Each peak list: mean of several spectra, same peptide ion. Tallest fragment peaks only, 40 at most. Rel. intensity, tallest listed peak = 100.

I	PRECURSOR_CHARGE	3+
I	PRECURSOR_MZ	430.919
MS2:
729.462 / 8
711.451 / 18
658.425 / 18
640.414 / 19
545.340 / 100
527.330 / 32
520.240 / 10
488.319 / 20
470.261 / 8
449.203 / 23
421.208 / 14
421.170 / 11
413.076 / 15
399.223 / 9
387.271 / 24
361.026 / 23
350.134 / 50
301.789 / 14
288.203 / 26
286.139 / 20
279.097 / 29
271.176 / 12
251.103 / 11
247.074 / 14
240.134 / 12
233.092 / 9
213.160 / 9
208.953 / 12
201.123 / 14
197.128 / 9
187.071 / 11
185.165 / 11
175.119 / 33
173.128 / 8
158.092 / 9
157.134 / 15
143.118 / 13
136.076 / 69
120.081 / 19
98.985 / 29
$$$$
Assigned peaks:
m/z 545.34: y5
m/z 136.08: imm(Y)
m/z 350.13: b3
m/z 175.12: y1
m/z 527.33: y5-H2O
m/z 279.10: b2
m/z 288.20: y2
m/z 387.27: y3
m/z 449.20: b4
m/z 286.14: internal DAV
m/z 488.32: y4
m/z 640.41: y6-H2O
m/z 711.45: y7-H2O
m/z 658.43: y6
m/z 201.12: internal TV
m/z 421.21: a4
m/z 271.18: y2-NH3
m/z 185.17: internal VI-CO
m/z 251.10: a2
m/z 187.07: internal DA
m/z 399.22: internal DAVI
m/z 158.09: y1-NH3
m/z 213.16: internal VI
m/z 729.46: y7
m/z 173.13: internal TV-CO
Match: YDAVIALGTVIR
Certainty: very high
Intensity explained: 74%; Cleavages seen: 10 of 11; Source protein: 6,7-dimethyl-8-ribityllumazine synthase (ribE, P61714); Location: 73-84; Taxon: Escherichia coli; Stretches of unproven order: Y1-D2

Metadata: Organism: Escherichia coli. Fragmented by HCD.